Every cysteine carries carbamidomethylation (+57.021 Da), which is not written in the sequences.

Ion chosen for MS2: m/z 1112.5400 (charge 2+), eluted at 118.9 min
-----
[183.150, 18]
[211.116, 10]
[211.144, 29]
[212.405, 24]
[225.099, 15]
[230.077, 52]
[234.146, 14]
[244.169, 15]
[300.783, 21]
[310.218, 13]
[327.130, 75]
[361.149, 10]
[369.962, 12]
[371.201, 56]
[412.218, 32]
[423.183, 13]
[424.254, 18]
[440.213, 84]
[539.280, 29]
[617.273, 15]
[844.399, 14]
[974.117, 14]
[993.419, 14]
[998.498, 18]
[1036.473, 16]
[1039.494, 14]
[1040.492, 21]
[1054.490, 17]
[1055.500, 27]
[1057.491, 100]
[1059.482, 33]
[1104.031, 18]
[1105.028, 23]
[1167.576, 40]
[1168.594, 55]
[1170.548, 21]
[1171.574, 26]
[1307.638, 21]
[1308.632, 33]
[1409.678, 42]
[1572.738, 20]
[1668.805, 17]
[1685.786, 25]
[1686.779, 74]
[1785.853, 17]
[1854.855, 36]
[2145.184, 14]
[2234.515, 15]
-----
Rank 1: DNPLVNYTHLPTEIMDHSK 0.99
Mods: none; Calculated monoisotopic mass: 2223.0630 Da; Error: +1.1 ppm; Species: Rattus norvegicus; Measured neutral mass: 2223.065 Da; Residues the ladder does not order: D1-N2, N6-T8, P11-I14, M15-D16
Annotated peaks: 1057.491 = y9; 440.213 = b4; 327.130 = b3; 371.201 = y3; 230.077 = b2; 1167.576 = b10; 1308.632 = y11 M+1; 412.218 = a4; 211.144 = int(PL); 539.280 = b5; 1685.786 = y14; 1307.638 = y11; 424.254 = int(NPLV); 183.150 = int(PL-CO); 1104.031 = p-NH3++; 1054.490 = b9; 1036.473 = b9-H2O; 225.099 = int(HS); 617.273 = y5; 1039.494 = b18++; 234.146 = y2; 423.183 = b4-NH3

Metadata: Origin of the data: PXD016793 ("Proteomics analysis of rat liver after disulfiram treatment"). Organism of origin: Rattus norvegicus. Sample conditions: strain: Sprague-Dawley; material: liver; treatment: disulfiram; dose: 100 mg/kg body weight; medium: standard diet; time: 12 weeks. The peptides come from proteins digested with trypsin. The spectra come from Q Exactive, and fragmentation was by HCD.